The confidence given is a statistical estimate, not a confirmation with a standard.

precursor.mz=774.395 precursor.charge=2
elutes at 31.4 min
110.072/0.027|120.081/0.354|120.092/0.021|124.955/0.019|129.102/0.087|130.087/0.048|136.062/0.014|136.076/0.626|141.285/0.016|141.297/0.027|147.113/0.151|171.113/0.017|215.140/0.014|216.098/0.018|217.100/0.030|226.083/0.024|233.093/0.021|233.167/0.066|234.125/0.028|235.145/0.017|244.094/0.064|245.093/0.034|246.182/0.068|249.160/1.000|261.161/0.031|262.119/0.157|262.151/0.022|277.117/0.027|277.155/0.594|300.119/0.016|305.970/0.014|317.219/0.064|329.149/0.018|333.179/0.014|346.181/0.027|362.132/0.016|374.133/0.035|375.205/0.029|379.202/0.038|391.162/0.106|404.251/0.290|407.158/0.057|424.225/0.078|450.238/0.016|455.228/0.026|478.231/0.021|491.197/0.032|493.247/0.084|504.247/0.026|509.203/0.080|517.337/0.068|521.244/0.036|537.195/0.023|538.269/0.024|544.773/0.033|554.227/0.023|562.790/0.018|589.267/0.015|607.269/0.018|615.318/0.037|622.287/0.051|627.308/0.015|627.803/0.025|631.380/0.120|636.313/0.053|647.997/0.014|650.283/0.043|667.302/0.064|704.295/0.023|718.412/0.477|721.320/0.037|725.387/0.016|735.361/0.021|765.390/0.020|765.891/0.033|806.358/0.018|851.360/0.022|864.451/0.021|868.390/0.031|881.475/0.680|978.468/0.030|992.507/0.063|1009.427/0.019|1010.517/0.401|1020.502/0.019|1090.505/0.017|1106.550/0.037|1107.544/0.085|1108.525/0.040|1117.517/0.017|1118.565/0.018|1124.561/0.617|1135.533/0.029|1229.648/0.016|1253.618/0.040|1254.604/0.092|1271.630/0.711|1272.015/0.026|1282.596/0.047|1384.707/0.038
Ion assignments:
147.113: y1 +K
246.182: y2 +V
317.219: y3 +A
404.251: y4 +S
517.337: y5 +I
631.380: y6 +N
718.412: y7 +S
881.475: y8 +Y
1010.517: y9 +E
1124.561: y10 +N
562.790: y10^2
1271.630: y11 +F
636.313: y11^2
1384.707: y12 +L
277.155: b2 +YL
424.225: b3 +F
538.269: b4 +N
129.102: y1-H2O
130.087: y1-NH3
864.451: y8-NH3
992.507: y9-H2O
1106.550: y10-H2O
1107.544: y10-NH3
1253.618: y11-H2O
1254.604: y11-NH3
627.308: y11-H2O^2
627.803: y11-NH3^2
521.244: b4-NH3
650.283: b5-NH3
249.160: a2
765.390: p-H2O^2
171.113: internal AV
216.098: internal NE-CO
226.083: internal NE-H2O
233.167: internal LF-CO
234.125: internal FN-CO
244.094: internal NE
261.161: internal LF
262.119: internal FN
375.205: internal LFN
391.162: internal FNE
407.158: internal NEY
478.231: internal YSNI
504.247: internal LFNE
554.227: internal FNEY
120.081: imm F
136.076: imm Y
765.891: p-H2O^2+i
Plausible peptides:
* YLFNEYSNISAVK 0.99
Modifications: none; Theoretical neutral mass: 1546.7668 Da; Cleavages seen: 12 of 12; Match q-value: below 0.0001; Protein: 4-hydroxy-tetrahydrodipicolinate synthase (dapA, Q6LZP8); Protein positions: 148-160; Organism: Methanococcus maripaludis; Observed mass: 1546.775 Da

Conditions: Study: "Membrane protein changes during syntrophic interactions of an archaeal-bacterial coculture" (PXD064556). Species listed for the study: Nitratidesulfovibrio vulgaris str. Hildenborough and Methanococcus maripaludis S2. The sample: treatment: monoculture; material: whole cells; medium: CCMA medium, anaerobic, 37 °C; time: stationary phase. The peptides result from digestion with trypsin. Precursors were fragmented using HCD; instrument: Orbitrap Exploris 480.